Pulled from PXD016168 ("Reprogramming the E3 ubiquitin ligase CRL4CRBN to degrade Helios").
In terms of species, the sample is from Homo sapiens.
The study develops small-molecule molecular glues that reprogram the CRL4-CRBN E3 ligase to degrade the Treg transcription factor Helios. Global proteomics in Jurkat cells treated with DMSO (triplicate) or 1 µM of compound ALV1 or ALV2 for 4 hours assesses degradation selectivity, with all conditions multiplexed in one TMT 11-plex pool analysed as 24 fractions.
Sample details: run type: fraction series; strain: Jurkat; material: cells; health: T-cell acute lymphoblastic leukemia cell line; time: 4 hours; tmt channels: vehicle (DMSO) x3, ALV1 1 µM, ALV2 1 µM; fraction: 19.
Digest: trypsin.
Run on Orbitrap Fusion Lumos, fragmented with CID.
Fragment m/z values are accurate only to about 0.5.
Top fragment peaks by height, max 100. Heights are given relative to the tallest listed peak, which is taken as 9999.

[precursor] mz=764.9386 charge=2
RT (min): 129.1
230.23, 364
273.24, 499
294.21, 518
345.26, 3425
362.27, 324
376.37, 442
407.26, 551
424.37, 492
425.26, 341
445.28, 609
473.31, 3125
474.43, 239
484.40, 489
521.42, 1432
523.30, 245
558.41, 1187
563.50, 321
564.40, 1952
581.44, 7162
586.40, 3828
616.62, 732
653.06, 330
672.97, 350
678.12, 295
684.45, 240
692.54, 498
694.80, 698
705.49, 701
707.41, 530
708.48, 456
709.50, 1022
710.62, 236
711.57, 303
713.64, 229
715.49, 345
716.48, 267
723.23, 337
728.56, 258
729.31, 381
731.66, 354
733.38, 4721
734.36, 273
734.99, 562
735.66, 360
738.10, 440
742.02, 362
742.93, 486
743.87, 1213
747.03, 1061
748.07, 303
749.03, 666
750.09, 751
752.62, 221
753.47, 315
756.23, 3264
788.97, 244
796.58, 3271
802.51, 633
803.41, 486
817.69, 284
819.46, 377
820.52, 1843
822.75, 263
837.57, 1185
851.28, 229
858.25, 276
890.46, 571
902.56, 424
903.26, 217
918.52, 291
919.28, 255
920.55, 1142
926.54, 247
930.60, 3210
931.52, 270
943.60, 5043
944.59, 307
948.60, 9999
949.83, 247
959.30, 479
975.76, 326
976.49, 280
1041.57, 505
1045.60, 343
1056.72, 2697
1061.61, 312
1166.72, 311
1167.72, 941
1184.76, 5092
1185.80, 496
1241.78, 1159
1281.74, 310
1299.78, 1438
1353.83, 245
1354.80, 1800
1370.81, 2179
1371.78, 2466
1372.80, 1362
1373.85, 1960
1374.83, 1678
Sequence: [TMT6plex]-DQLFSQPPVLR
Confidence in the match: 99%
Next best: none
Modifications: a TMT 6/10/11-plex tag on the N-terminus | Calculated mass: 1527.8612 Da | Share of listed intensity explained: 66% | Backbone bonds with an ion: 9 of 10 | Neutral mass: 1527.863 Da
Identified fragments: 948.60 [b6]; 581.44 [y5]; 1184.76 [y10]; 943.60 [y8]; 733.38 [b4]; 586.40 [b3]; 345.26 [b1]; 796.58 [y7]; 756.23 [precursor-H2O^2]; 930.60 [b6-H2O]; 473.31 [b2]; 1056.72 [y9]; 564.40 [y5-NH3]; 820.52 [b5]; 1354.80 [b10]; 558.41 [a3]; 1241.78 [b9]; 920.55 [a6]; 709.50 [y6]; 1167.72 [y10-NH3]; 705.49 [a4]; 802.51 [b5-H2O]; 445.28 [a2]; 692.54 [y6-NH3]; 1185.80 [y10 isotope]; 484.40 [y4]; 715.49 [b4-H2O]; 1045.60 [b7]; 1166.72 [y10-H2O]; 944.59 [y8 isotope]; 734.36 [b4 isotope]; 926.54 [y8-NH3]; 474.43 [b2 isotope]; 710.62 [y6 isotope]